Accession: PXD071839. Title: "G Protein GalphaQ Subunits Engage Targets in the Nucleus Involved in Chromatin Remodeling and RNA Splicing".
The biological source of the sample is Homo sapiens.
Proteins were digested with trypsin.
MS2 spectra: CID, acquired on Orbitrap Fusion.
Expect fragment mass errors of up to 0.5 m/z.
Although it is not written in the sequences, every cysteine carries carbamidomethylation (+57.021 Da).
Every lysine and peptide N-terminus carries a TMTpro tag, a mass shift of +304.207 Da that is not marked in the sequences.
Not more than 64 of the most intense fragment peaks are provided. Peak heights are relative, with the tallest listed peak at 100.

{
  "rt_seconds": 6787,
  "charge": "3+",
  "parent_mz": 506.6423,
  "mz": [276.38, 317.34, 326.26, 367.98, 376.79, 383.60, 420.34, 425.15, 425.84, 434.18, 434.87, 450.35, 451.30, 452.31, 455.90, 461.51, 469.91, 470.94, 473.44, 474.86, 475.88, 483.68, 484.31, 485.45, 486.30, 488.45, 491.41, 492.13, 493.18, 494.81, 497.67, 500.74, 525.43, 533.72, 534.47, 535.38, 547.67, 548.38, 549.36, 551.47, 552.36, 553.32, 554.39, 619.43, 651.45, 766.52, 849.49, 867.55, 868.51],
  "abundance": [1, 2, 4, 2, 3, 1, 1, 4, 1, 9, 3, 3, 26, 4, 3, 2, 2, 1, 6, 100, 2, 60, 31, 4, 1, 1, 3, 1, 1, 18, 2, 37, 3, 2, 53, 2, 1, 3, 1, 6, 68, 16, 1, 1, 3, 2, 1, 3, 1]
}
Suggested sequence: GSLGFTVTK - almost certain, 99%
Modified residues: only the fixed ones | Precursor error: -3.9 ppm | Backbone bonds with an ion: 5 of 8 | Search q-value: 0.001 | Protein match: Tyrosine-protein phosphatase non-receptor type 13 (PTPN13, Q12923) | Location: 1797-1805 | Organism: Homo sapiens
Ions assigned: [(451.30, "y1"), (552.36, "y2"), (651.45, "y3"), (326.26, "y3++"), (376.79, "y4++"), (450.35, "y5++"), (766.52, "b5"), (867.55, "b6"), (483.68, "b7++"), (474.86, "b7-H2O++"), (525.43, "b8-H2O++"), (434.18, "b6++ or y1-NH3"), (534.47, "b8++ or a3"), (500.74, "precursor-H2O+++"), (452.31, "y1 M+1"), (553.32, "y2 M+1"), (868.51, "b6 M+1")]